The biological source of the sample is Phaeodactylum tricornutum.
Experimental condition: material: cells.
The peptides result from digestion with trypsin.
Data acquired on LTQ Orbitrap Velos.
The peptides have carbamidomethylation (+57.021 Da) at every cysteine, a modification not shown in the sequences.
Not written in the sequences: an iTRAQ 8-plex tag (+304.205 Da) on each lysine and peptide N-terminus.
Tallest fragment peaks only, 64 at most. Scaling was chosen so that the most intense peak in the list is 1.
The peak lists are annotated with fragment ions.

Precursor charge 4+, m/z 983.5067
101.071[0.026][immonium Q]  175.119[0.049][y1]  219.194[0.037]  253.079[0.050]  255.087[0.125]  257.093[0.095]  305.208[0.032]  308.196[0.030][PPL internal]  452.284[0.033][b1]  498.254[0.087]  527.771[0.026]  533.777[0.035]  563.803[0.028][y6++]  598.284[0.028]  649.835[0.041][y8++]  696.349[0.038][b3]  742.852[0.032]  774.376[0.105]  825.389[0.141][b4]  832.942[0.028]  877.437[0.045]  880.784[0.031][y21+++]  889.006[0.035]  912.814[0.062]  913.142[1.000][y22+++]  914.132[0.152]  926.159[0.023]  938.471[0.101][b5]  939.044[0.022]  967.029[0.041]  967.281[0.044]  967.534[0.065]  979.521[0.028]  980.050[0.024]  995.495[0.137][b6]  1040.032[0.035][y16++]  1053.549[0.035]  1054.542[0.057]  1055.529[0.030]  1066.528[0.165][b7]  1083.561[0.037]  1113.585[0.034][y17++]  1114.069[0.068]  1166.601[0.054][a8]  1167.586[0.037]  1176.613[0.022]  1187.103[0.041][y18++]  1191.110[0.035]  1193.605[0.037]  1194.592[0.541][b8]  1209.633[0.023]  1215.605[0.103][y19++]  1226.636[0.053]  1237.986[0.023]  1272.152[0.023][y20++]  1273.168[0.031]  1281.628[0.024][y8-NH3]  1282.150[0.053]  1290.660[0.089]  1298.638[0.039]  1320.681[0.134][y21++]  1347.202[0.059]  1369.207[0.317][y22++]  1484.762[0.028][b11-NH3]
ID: FEDELGAQPPLGFFDPLGLVADGDQEKFDR (99%)
PTMs: only the fixed ones
Formula: C165[13C]14H268N42[15N]2O55
Monoisotopic mass: 3929.9937 Da
Intensity explained: 62%
Precursor neutral mass: 3929.998 Da
Peptide ends: one end was not made by the enzyme